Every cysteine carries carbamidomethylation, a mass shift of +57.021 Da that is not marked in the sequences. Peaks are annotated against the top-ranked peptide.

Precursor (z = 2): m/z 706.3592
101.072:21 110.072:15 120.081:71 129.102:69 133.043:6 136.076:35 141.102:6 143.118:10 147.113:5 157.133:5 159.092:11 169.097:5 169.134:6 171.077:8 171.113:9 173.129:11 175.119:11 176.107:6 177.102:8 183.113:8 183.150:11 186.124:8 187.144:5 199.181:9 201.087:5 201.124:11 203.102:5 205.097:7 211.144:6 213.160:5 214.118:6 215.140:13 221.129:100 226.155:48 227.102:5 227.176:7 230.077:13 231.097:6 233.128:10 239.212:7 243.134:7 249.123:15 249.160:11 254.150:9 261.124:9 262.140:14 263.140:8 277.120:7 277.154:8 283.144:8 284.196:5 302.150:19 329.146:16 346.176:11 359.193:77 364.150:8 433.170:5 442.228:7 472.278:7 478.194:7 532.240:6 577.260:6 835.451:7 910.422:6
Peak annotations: 262.140 y2 +KD, 359.193 y3 +P, 472.278 y4 +I, 835.451 y7 +IYS, 249.123 b2 +TF, 364.150 b3 +D, 478.194 b4 +N, 577.260 b5 +V, 221.129 a2, 329.146 internal DNV, 442.228 internal DNVI, 120.081 Imm-F, 136.076 Imm-Y
Call: TFDNVIYSIPKD (confident)
Chemical formula: C65H98N14O21
Calculated mass: 1410.7031 Da
Bonds covered: 7 of 11
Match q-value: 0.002

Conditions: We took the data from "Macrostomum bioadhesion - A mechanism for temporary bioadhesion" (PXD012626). In terms of species, the sample is from Macrostomum lignano. The sample: strain: DV1. The proteins had been digested by trypsin. Mass spectrometer: Q Exactive. Fragmentation method: HCD.